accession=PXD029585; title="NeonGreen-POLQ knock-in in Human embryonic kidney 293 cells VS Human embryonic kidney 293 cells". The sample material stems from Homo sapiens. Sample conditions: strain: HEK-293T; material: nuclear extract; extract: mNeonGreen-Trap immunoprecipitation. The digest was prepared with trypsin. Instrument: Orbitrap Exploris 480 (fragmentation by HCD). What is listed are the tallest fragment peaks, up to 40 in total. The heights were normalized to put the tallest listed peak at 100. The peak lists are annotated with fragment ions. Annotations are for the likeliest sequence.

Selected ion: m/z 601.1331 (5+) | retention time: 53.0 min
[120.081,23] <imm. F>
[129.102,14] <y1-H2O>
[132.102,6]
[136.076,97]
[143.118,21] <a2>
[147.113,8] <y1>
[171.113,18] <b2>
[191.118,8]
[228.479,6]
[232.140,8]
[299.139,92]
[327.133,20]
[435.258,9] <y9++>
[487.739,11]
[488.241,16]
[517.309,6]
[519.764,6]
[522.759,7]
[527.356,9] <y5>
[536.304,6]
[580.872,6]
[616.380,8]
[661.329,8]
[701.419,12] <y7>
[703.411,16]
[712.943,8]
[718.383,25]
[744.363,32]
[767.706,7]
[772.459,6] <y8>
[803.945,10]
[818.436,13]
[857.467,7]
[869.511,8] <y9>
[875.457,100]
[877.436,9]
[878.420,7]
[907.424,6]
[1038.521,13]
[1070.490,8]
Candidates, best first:
- VAFDPEQKPLHGVLKTPTSSPASSPLVAK - low
Neutral mass: 3000.629 Da